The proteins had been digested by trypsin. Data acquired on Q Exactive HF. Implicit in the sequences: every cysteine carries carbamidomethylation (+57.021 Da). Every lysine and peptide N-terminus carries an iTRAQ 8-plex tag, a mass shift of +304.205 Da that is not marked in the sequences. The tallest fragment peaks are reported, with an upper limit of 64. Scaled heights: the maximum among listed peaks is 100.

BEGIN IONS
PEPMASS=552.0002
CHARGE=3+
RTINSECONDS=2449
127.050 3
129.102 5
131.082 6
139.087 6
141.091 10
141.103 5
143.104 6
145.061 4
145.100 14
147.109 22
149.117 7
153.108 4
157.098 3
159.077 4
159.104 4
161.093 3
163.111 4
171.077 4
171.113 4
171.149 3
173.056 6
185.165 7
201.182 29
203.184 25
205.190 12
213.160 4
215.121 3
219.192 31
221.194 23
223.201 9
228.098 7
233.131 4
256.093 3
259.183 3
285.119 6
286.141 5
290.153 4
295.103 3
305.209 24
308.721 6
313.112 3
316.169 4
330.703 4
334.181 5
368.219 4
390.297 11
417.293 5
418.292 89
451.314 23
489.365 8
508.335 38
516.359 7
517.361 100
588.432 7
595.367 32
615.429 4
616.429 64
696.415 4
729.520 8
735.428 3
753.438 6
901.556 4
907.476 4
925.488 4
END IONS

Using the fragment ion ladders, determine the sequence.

The precursor sits at m/z 552.0002 with charge 3+, so the neutral mass is 1652.979 Da.

y-ion ladder, read starting at the C-terminus, from H2O plus a proton (19.018):
y1 451.314: +432.296 = K(+304.21)
y2 508.335: +57.021 = G
y3 595.367: +87.032 = S
y4 696.415: +101.048 = T
y5 753.438: +57.023 = G
y7 925.488: +172.050 = a gap, perhaps D + G
Between the last y ion and the whole peptide (MH+): 728.50 = an unresolved gap

The b ions, taken from the N-terminus, build up from a proton (1.007):
b1 418.292: +417.285 = L/I with the terminal +304.21
b2 517.361: +99.069 = V
b3 616.429: +99.068 = V
b4 729.520: +113.091 = L/I
b6 901.556: +172.036 = a gap, perhaps D + G

So far the sequence reads LVVL[172.036]GTSGK, with masses in place of the unread parts. Each L may be isoleucine.

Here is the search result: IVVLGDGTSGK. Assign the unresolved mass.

GD accounts for the 172.036 gap (calc. 172.048).
Calculated mass 1652.992 Da; observed 1652.979 Da.

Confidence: high
Fragment ions:
127.050 SG-H2O internal
131.082 GT-CO internal
145.061 SG internal
159.077 GT internal
171.113 LG internal
173.056 GD internal
185.165 VL-CO internal
213.160 VL internal
305.209 whole tag
368.219 y5-H2O^2+
390.297 a1
418.292 b1
451.314 y1
489.365 a2
508.335 y2
517.361 b2
588.432 a3
595.367 y3
616.429 b3
696.415 y4
729.520 b4
735.428 y5-H2O
753.438 y5
901.556 b6
907.476 y7-H2O
925.488 y7